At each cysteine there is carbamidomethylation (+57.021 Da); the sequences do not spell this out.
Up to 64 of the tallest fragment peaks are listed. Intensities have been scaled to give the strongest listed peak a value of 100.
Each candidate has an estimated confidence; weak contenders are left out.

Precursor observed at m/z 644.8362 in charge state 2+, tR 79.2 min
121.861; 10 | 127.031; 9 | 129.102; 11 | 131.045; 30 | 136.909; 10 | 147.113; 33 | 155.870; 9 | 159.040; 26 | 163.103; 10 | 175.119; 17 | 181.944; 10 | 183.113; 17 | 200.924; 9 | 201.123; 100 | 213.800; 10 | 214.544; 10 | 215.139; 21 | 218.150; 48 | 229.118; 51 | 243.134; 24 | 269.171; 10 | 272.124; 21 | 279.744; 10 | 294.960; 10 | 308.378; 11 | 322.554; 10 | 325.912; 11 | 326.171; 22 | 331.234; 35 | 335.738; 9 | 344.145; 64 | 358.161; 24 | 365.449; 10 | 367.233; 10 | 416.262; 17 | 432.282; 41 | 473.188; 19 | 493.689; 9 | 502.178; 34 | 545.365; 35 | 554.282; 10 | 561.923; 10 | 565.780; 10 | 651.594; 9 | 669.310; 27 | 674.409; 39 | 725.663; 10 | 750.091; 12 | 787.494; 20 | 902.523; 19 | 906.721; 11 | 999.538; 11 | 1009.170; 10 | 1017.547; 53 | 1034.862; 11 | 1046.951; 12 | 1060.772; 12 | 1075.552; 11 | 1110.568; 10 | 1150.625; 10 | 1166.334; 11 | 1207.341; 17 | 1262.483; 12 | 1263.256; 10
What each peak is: 147.113 = y1 | 218.150 = y2 | 331.234 = y3 | 432.282 = y4 | 545.365 = y5 | 674.409 = y6 | 787.494 = y7 | 902.523 = y8 | 1017.547 = y9 | 159.040 = b1 | 272.124 = b2 | 502.178 = b4 | 129.102 = y1-H2O | 201.123 = y2-NH3 | 999.538 = y9-H2O | 131.045 = a1 | 215.139 = LT internal | 229.118 = ID internal | 243.134 = LE internal | 344.145 = IDD internal | 358.161 = DLE internal | 473.188 = DDLE internal
Likeliest peptide: (carb)-DIDDLELTLAK
Chance of being right: 0.99
Formula: C55H93N13O22; Theoretical neutral mass: 1287.6558 Da; Precursor mass error: +1.6 ppm; Explained intensity: 61%; Cleavages seen: 10 of 10; Measured neutral mass: 1287.658 Da

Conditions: Sample origin: Homo sapiens. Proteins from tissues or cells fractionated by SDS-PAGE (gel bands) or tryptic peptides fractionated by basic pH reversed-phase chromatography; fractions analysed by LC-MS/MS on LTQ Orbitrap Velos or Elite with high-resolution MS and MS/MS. Conditions of this sample: clinical group: histologically normal; time: adult; material: heart; extract: basic reversed-phase peptide fractionation; method: basic reversed-phase fractionation, LTQ Orbitrap Elite; fraction: 20. Protease for the digest: trypsin. Fragment ions were generated by HCD.